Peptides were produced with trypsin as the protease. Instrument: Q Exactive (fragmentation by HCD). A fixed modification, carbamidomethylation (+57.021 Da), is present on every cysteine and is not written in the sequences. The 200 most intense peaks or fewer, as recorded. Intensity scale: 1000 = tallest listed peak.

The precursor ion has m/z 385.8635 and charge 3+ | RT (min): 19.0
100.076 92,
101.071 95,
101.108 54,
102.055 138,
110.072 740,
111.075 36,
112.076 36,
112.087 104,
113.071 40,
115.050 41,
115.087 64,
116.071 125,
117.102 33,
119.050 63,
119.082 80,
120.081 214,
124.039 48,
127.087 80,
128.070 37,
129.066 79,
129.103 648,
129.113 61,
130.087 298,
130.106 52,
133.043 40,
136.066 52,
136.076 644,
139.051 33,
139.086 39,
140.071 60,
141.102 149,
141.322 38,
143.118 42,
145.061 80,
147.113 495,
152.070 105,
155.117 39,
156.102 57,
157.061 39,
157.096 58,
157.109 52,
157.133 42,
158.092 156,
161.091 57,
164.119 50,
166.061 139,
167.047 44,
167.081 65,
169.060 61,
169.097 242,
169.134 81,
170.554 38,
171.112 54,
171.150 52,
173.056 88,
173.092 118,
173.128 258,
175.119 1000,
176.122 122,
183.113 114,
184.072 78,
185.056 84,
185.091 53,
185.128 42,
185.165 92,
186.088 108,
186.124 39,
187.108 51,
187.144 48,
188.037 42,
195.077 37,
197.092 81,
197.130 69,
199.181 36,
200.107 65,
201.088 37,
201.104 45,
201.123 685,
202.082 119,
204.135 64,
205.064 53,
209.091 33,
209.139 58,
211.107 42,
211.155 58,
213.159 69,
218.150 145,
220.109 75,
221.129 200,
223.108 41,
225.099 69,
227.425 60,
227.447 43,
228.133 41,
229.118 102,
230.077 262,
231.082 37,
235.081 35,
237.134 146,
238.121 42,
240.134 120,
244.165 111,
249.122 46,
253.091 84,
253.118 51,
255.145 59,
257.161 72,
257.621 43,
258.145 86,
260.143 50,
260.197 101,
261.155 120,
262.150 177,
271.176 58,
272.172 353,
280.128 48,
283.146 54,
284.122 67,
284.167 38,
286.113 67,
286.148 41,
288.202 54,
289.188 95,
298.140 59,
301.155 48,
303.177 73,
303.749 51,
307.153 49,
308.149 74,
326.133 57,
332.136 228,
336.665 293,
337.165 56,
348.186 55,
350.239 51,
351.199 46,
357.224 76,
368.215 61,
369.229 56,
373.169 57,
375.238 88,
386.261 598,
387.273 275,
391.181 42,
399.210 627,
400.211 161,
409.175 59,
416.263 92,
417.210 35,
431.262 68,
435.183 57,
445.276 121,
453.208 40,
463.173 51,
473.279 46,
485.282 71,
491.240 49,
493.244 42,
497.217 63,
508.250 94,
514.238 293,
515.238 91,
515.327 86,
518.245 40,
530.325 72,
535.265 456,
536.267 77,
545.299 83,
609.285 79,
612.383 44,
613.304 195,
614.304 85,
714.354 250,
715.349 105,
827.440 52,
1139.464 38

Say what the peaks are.
175.12 [y1] | 262.15 [y2] | 399.21 [y3] | 200.11 [y3++] | 514.24 [y4] | 257.62 [y4++] | 613.30 [y5] | 307.15 [y5++] | 714.35 [y6] | 827.44 [y7] | 491.24 [b9++] | 157.11 [y1-H2O] | 158.09 [y1-NH3] | 197.09 [b2-NH3] | 186.12 [a2] | 301.16 [a3] | 453.21 [int. TVDH] | 110.07 [imm H] | 112.09 [imm R-NH3] | 129.11 [imm R] | 111.08 [imm H isotope] | 176.12 [y1 isotope] | 400.21 [y3 isotope] | 515.24 [y4 isotope] | 614.30 [y5 isotope]

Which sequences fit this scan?
VNDLTVDHSR
Match confidence: 99%

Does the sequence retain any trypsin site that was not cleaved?
No missed cleavages.

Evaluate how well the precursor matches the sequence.
Against the calculated m/z of 385.8633, the error is +0.6 ppm.